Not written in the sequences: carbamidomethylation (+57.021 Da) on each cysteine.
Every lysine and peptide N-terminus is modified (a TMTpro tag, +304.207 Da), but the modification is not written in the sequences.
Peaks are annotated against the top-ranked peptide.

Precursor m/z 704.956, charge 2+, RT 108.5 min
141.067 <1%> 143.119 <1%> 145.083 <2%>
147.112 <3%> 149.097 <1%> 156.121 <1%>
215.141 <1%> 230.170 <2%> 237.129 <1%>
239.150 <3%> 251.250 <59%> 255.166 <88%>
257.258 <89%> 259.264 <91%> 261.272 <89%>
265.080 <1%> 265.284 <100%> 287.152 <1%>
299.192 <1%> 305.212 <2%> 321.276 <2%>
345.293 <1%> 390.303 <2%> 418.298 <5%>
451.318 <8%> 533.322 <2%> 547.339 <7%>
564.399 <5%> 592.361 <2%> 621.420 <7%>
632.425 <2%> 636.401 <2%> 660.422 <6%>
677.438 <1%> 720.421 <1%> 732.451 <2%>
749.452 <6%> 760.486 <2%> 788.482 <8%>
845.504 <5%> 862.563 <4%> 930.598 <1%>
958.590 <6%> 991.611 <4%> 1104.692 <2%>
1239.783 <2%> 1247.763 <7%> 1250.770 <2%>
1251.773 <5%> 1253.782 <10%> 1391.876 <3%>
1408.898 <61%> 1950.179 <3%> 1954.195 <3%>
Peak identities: y1 +K at 451.318, y2 +I at 564.399, y3 +G at 621.420, y5 +LQ at 862.563, y6 +E at 991.611, b1 +L at 418.298, b2 +E at 547.339, b3 +L at 660.422, b4 +Q at 788.482, b5 +G at 845.504, b6 +I at 958.590, y4-NH3 at 732.451, a1 at 390.303, a3 at 632.425, a4 at 760.486, precursor at 1408.898, cleaved tag at 305.212
Candidate sequences:
1. LELQGIK: 90%
PTMs: only the fixed ones
Elemental formula: C52[13C]14H115N11[15N]4O17
Theoretical neutral mass: 1407.8946 Da
Matched intensity: 19%
Organism: Cricetulus griseus
Measured neutral mass: 1407.897 Da

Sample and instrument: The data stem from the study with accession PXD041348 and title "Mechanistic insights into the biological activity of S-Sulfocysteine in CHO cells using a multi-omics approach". Sample species: Cricetulus griseus. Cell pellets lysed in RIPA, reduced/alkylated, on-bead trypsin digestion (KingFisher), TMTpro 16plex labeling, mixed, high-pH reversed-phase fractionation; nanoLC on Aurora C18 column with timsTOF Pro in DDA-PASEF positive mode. Recorded for this sample: run type: fraction series; strain: CHO-K1 GS; material: cells; extract: tryptic peptides, high pH reversed-phase fraction; fraction: fraction 3. Proteins were subjected to digestion with trypsin. Which instrument? timsTOF Pro.